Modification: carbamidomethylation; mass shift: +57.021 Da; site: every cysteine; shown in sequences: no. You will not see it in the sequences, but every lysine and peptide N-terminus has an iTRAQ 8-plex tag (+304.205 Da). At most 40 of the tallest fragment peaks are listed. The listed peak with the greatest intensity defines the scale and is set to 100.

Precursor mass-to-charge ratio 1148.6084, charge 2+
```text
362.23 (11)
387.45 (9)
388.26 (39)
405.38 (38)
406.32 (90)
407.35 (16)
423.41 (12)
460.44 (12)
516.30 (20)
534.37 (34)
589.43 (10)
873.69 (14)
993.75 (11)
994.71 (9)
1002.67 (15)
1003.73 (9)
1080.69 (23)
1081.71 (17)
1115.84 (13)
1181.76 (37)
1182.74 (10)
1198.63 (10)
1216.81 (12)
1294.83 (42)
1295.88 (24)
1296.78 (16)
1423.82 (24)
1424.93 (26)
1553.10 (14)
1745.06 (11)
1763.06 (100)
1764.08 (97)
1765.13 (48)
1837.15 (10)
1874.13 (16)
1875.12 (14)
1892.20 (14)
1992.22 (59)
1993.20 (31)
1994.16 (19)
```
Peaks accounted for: 460.44 -> y4, 589.43 -> y5, 993.75 -> y8, 1080.69 -> y9, 1181.76 -> y10, 1294.83 -> y11, 1423.82 -> y12, 1763.06 -> y15, 406.32 -> b1, 534.37 -> b2, 873.69 -> b5, 1002.67 -> b6, 1115.84 -> b7, 1216.81 -> b8, 1837.15 -> b13, 1745.06 -> y15-18, 1874.13 -> y16-17, 516.30 -> b2-18, 407.35 -> b1 M+1, 1003.73 -> b6 M+1, 1081.71 -> y9 M+1, 1182.74 -> y10 M+1, 1295.88 -> y11 M+1, 1424.93 -> y12 M+1, 1764.08 -> y15 M+1, 1875.12 -> y16-17 M+1
Proposed sequence: TQPLEELTSFQEEIATR, probable
Elemental formula: C93[13C]7H162N25[15N]O35
Calculated mass: 2295.1901 Da
Mass error: +5.3 ppm
Explained intensity: 68%
Cleavages seen: 9 of 16
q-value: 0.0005
Protein: Marker of proliferation Ki-67 (Mki67, D4A0Y6)
Order not shown by the fragments: P3-E5, F10-E12, I14-R17

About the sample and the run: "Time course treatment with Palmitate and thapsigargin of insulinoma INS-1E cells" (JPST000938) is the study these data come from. Organism(s): Rattus rattus. Recorded for this sample: material: INS-1E insulinoma cells; strain: INS-1E. Protein digestion was performed with trypsin. Which instrument and fragmentation? LTQ Orbitrap Velos and CID. The fragment scans are low resolution (about ±0.5 m/z).